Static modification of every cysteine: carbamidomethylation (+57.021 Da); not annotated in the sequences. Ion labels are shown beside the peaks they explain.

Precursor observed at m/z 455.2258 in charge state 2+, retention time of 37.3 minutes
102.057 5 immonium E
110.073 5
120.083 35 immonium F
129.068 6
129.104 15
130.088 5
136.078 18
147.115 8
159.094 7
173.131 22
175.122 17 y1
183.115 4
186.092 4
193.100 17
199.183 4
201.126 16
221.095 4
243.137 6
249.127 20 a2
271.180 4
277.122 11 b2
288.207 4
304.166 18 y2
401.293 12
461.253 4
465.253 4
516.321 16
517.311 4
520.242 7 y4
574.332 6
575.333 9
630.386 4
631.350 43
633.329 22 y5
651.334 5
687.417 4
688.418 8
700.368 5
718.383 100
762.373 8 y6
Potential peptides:
1) FELTDER: very strong, 99%
Modified residues: none
Chemical formula: C39H60N10O15
Theoretical neutral mass: 908.4240 Da
Precursor mass error: +14.4 ppm
Cleavages seen: 5 of 6
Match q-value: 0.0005
Precursor neutral mass: 908.437 Da

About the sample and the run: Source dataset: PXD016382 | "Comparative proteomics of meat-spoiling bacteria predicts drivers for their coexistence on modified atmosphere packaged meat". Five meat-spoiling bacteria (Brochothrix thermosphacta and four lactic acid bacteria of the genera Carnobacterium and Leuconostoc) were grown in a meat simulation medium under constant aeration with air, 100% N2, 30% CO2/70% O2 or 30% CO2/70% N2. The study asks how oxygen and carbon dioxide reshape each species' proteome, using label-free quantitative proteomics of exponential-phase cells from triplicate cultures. Recorded for this sample: material: bacterial cells; medium: meat simulation medium; time: exponential growth phase. Proteins were digested with trypsin. MS2 spectra: HCD, acquired on Q Exactive HF-X.